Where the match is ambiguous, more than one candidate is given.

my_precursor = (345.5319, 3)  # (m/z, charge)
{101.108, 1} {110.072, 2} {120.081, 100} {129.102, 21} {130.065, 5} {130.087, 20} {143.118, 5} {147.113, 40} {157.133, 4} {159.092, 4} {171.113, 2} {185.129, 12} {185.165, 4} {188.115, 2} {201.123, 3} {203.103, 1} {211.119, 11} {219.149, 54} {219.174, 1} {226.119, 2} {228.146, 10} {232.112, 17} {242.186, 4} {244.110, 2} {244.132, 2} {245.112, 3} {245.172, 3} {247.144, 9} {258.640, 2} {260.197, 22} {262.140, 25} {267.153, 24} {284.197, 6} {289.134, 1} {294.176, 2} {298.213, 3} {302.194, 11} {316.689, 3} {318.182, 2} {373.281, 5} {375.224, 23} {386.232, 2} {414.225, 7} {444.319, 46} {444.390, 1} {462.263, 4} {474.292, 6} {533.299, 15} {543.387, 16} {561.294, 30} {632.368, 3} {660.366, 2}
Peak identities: 147.113 y1, 262.140 y2, 375.224 y3, 188.115 y3^2, 474.292 y4, 228.146 b2, 414.225 b3, 561.294 b4, 660.366 b5, 129.102 y1-18, 130.087 y1-17, 244.132 y2-18, 245.112 y2-17, 211.119 b2-17, 386.232 a3, 533.299 a4, 632.368 a5, 219.149 int FV-28, 247.144 int FV, 101.108 K immonium, 120.081 F immonium, 159.092 W immonium
Assignment: ARWFVLDK [99%]
Calculated mass: 1033.5709 Da | Error: +2.9 ppm | Protein match: Myotubularin-related protein 5 (Sbf1, Q6ZPE2) | Location: 1780-1787 | Observed mass: 1033.574 Da | Order not shown by the fragments: A1-R2

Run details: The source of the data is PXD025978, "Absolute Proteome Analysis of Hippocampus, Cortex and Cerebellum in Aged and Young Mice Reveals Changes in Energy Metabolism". The sample under study is from Mus musculus. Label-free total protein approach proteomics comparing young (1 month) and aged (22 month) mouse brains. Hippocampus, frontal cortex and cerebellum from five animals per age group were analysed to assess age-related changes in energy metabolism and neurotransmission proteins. Experimental condition: strain: C57BL/10J; extract: SDS lysate, MED FASP LysC and trypsin digest. Protease for the digest: trypsin. Recorded with HCD fragmentation (instrument: Q Exactive HF).